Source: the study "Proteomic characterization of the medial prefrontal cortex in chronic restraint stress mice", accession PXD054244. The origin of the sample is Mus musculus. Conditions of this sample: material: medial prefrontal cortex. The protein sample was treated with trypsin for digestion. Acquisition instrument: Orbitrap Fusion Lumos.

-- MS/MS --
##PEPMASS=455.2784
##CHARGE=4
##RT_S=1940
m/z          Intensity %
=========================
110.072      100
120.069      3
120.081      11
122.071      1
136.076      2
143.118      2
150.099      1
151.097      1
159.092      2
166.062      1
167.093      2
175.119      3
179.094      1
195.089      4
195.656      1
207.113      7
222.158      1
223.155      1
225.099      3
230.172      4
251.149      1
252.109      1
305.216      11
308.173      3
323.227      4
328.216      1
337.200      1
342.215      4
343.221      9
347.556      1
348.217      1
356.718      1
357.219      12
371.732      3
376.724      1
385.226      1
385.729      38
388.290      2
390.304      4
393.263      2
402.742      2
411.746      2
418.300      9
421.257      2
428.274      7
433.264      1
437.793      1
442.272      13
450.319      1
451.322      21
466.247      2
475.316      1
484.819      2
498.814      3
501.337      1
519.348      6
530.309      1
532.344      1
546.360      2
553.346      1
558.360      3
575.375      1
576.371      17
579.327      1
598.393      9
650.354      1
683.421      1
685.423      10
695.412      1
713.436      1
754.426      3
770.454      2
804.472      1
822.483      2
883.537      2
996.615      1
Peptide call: (tmtpro)-LTGHGLIHSFK(tmtpro) (confidence 0.99)
Monoisotopic mass: 1817.0809 Da; Cleavages seen: 10 of 10; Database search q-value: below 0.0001; Protein match: DmX-like protein 2 (Dmxl2, Q8BPN8)
Fragment matches:
110.072 imm. H
120.081 imm. F
167.093 GH-CO internal
195.089 GH internal
225.099 HS internal
252.109 GHG internal
305.216 intact tag
308.173 HGL internal
348.217 b4-H2O²⁺
357.219 b4²⁺
376.724 b5-H2O²⁺
385.729 b5²⁺
390.304 a1
402.742 y4-H2O²⁺
411.746 y4²⁺
418.300 b1
421.257 HGLI internal
433.264 b6-H2O²⁺
442.272 b6²⁺
451.322 y1
498.814 b7²⁺
501.337 b2-H2O
519.348 b2
553.346 y7²⁺
558.360 b3-H2O
576.371 b3
598.393 y2
685.423 y3
713.436 b4
770.454 b5
804.472 y4-H2O
822.483 y4
883.537 b6
996.615 b7